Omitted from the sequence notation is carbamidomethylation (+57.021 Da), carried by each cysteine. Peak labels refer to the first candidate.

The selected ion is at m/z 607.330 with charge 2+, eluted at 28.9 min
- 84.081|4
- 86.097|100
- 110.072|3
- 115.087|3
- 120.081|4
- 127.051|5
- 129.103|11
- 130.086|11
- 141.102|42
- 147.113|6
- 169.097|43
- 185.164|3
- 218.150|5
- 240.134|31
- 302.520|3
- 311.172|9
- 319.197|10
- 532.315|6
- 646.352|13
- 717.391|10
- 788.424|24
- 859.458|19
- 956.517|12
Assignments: y1 +K = 147.11; y2 +A = 218.15; y3 +T = 319.20; y7 = 646.35; y8 +A = 717.39; y9 +A = 788.42; y10 +A = 859.46; y11 +P = 956.52; y1-H2O = 129.10; y1-NH3 = 130.09; b2-H2O = 127.05; b3-H2O = 240.13; PA-CO internal = 141.10; PA internal = 169.10; PAAA internal = 311.17; immonium K-NH3 = 84.08; immonium L/I = 86.10
Proposed peptide: GSLPAAANGGVTAK
Confidence: 99%
Other contenders: none found
Elemental formula: C51H88N16O18
Calculated monoisotopic mass: 1212.6463 Da
Explained intensity: 94%
Cleavages seen: 8 of 13
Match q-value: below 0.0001
Precursor neutral mass: 1212.645 Da

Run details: Organism: Microbacterium sp. LEw-1055. Proteolytic enzyme: trypsin. Spectrometer: Q Exactive HF.